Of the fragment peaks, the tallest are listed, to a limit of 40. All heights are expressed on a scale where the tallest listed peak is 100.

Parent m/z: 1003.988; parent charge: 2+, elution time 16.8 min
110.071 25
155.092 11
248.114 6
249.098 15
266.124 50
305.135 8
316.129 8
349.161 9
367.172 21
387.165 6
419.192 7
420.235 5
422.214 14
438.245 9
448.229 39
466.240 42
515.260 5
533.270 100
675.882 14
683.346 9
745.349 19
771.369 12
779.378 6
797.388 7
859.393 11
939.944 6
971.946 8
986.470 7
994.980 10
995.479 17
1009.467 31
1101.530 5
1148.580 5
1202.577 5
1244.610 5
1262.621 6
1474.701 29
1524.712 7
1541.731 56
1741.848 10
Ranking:
1. HQTVPQNTGGKNPDPW(+31.99)AK: tentative, 40%
Identified fragments:
533.270 → y4
1541.731 → y14
266.124 → b2
466.240 → b4
448.229 → b4-H2O
1474.701 → b14
110.071 → imm H
367.172 → b3
745.349 → y6
995.479 → precursor-NH3(2+)
249.098 → b2-NH3
771.369 → y14(2+)
859.393 → y7
994.980 → precursor-H2O(2+)
1741.848 → y16
349.161 → b3-H2O
438.245 → a4
316.129 → int PW(+31.99)
419.192 → y3-NH3
1524.712 → y14-NH3
387.165 → int PW(+31.99)A
1262.621 → b12
248.114 → b2-H2O
1101.530 → y10
1148.580 → b11
1244.610 → b12-H2O
1202.577 → y11
515.260 → y4-H2O

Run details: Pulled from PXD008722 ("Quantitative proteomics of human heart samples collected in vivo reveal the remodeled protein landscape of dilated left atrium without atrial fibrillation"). The sample derives from Homo sapiens. Experimental condition: material: right atrium biopsy; clinical group: mitral valve regurgitation; fraction: 4. Proteolysis was carried out with trypsin. Instrument: Q Exactive; fragmentation: HCD.